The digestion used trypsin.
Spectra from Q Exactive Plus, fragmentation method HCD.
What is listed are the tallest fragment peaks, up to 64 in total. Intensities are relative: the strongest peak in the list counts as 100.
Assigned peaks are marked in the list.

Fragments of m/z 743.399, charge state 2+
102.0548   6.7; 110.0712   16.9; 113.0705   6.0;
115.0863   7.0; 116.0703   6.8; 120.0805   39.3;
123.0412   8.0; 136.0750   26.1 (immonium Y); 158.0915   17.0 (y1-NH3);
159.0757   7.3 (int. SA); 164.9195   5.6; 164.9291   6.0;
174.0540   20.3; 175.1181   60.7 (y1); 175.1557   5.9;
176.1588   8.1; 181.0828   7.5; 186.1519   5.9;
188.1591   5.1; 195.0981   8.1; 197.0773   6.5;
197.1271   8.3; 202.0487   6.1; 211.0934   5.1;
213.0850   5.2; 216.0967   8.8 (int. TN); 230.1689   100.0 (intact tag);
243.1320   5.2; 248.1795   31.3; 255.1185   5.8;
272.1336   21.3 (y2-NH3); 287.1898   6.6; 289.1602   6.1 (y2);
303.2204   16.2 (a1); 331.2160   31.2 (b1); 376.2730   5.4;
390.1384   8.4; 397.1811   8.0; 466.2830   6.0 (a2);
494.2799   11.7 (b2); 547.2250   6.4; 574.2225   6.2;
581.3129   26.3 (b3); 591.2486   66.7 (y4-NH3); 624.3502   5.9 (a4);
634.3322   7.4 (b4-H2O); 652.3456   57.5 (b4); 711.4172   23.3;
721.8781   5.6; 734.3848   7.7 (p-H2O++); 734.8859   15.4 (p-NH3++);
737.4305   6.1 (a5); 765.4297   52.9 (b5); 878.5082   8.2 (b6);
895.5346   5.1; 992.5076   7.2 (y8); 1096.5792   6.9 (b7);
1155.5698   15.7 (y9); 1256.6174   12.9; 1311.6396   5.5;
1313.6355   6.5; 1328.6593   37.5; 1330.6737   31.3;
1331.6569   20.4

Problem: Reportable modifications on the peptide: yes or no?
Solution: Yes. Reportable: a TMT 6/10/11-plex tag on the N-terminus and dioxidation on W7.

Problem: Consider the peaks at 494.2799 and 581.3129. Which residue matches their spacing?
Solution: Gap of 87.0330 observed, consistent with residue mass 87.0320 for serine (S).

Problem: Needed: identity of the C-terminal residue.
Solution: Arginine, R.

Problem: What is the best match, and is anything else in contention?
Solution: [TMT6plex]-TYSALIW[Dioxidation]TNR
Conf.: 0.90

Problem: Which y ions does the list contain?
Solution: y1, y2, y8 and y9.

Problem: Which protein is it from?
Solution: tRNA pseudouridine synthase Pus10 (Pus10, Q9D3U0), residues 411 to 420.

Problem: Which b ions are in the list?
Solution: b1, b2, b3, b4, b5, b6 and b7.